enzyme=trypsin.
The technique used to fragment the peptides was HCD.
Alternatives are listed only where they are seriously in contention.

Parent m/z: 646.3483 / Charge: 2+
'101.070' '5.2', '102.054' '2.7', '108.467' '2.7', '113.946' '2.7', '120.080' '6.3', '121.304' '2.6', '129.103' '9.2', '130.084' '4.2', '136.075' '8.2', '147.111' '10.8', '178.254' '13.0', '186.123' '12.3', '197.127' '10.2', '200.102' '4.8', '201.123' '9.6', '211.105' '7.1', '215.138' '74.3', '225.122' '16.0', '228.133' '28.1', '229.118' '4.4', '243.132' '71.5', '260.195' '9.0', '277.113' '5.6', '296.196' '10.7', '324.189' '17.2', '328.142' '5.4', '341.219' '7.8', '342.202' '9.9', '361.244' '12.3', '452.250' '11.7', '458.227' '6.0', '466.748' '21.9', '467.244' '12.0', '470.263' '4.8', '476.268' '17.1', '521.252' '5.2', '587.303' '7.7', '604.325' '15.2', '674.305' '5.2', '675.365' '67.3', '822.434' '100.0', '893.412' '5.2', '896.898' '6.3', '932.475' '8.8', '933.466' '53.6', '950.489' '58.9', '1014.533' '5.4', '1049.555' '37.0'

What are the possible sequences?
{"ELVQFAQDTLK": "99%"}

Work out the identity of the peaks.
y1 147.11, y2 260.20, y3 361.24, y4 476.27, y5 604.33, y6 675.37, y7 822.43, y8 950.49, y9 1049.56, b2 243.13, b3 342.20, b4 470.26, y1-18 129.10, y1-17 130.08, y5-17 587.30, y8-18 932.48, y8-17 933.47, y8-18^2 466.75, b2-18 225.12, b3-18 324.19, b4-18 452.25, a1 102.05, a2 215.14, int(AQ) 200.10, int(VQ) 228.13, int(LVQ) 341.22, Q immonium 101.07, F immonium 120.08

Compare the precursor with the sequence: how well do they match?
The calculated m/z is 646.3483, so the error is +0.1 ppm.

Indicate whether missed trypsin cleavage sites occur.
Missed cleavages: none.